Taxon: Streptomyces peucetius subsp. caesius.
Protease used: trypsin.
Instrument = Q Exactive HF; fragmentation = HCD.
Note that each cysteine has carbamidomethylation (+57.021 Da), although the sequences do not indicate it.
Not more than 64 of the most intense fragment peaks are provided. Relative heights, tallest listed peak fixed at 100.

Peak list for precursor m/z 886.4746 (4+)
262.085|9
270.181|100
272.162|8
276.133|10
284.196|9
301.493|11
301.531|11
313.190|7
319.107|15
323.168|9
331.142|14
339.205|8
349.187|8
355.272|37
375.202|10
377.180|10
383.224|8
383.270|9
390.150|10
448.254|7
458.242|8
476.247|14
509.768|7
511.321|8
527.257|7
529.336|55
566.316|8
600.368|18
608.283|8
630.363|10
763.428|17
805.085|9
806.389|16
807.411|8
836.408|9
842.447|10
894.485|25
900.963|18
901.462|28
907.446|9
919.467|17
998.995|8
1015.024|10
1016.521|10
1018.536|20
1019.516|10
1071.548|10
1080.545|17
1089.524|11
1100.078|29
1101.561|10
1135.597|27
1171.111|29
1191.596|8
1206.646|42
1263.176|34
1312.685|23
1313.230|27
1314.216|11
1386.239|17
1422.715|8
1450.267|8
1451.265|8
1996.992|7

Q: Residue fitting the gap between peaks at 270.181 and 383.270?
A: With a residue mass of 113.084, leucine or isoleucine (L/I) matches the gap of 113.089.

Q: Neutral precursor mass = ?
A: (m/z − 1.00728) × 4 = 3541.869 Da.

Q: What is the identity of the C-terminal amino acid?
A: Lysine, written K.

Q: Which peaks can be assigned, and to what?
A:
m/z 270.18: b3
m/z 529.34: y5
m/z 1206.65: y23^2+
m/z 355.27: a4
m/z 1263.18: y24^2+
m/z 1100.08: y20^2+
m/z 1171.11: y22^2+
m/z 901.46: b9-H2O
m/z 1135.60: y21^2+
m/z 894.49: y8
m/z 1312.69: y25^2+
m/z 1018.54: b10
m/z 900.96: y16^2+
m/z 600.37: y6
m/z 1080.55: y9
m/z 1386.24: y26^2+
m/z 763.43: y7
m/z 919.47: b9
m/z 319.11: int(CTG)
m/z 331.14: int(GLC)
m/z 377.18: int(TGAF)
m/z 276.13: int(GAF)
m/z 375.20: int(GAFV)
m/z 1015.02: y18^2+
m/z 1071.55: y19^2+
m/z 842.45: y24^3+
m/z 284.20: int(VLA)
m/z 262.09: int(CT)
m/z 383.27: b4
m/z 511.32: y5-H2O
m/z 1450.27: y28^2+
m/z 313.19: int(AAGL)

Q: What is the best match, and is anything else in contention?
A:
  IVGLCTGAFVLAAAGLLDGRPATTHWMYAPTLAK: 0.99

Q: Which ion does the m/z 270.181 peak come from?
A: m/z 270.181 = b3; the first 3 residues (IVG), charge 1+.

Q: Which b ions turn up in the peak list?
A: b3, b4, b9 and b10.

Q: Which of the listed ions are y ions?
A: y5, y6, y7, y8, y9, y16, y18, y19, y20, y21, y22, y23, y24, y25, y26 and y28.

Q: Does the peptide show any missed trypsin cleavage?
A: No.